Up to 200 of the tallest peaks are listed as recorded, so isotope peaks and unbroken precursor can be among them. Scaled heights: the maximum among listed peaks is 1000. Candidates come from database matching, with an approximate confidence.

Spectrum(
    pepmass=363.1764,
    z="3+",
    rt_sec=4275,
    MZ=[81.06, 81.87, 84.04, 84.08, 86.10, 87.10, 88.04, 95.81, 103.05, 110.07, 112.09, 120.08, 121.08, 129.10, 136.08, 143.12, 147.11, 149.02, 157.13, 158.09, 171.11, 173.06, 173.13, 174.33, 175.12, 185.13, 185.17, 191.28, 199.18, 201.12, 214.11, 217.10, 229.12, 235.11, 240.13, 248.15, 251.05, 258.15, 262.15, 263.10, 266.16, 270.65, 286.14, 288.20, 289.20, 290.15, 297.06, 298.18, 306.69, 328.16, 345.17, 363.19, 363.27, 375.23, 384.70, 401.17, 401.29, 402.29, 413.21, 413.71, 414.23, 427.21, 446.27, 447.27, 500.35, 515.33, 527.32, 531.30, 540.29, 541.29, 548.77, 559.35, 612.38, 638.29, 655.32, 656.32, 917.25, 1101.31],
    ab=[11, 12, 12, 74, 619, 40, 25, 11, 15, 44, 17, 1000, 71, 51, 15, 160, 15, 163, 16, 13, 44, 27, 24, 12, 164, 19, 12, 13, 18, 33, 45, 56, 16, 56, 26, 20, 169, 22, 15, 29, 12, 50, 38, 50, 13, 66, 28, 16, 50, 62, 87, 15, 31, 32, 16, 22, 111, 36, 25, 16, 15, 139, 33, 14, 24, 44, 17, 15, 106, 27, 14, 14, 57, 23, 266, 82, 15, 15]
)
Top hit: FDGIDLHDR, 0.99
Formula: C47H70N14O16
Theoretical neutral mass: 1086.5094 Da
Precursor error: -1.9 ppm
Explained intensity: 68%
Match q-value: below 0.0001
Labelled peaks: 175.12 -> y1, 290.15 -> y2, 427.21 -> y3, 214.11 -> y3++, 540.29 -> y4, 270.65 -> y4++, 655.32 -> y5, 328.16 -> y5++, 384.70 -> y6++, 413.21 -> y7++, 263.10 -> b2, 158.09 -> y1-NH3, 638.29 -> y5-NH3, 235.11 -> a2, 143.12 -> int. GI-CO, 171.11 -> int. GI, 173.06 -> int. DG, 201.12 -> int. ID-CO, 229.12 -> int. ID, 286.14 -> int. DGI, 401.17 -> int. DGID, 86.10 -> immonium L/I, 88.04 -> immonium D, 110.07 -> immonium H, 112.09 -> immonium R-NH3, 120.08 -> immonium F, 87.10 -> immonium L/I isotope, 121.08 -> immonium F isotope, 413.71 -> y7++ isotope, 541.29 -> y4 isotope, 656.32 -> y5 isotope
Probable co-eluting peptide: KTPSILALSR, 3+, precursor 362.56. Ions: 262.15 -> y2, 375.23 -> y3, 446.27 -> y4, 527.32 -> b5, 559.35 -> y5

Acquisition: Origin (species): Arabidopsis thaliana. Conditions of this sample: material: seedlings; time: 8 days growth, 6 h biotin labelling; medium: liquid medium; extract: streptavidin-purified biotinylated proteins, on-bead trypsin digest. Proteins were subjected to digestion with trypsin. For these measurements the instrument was Q Exactive Plus.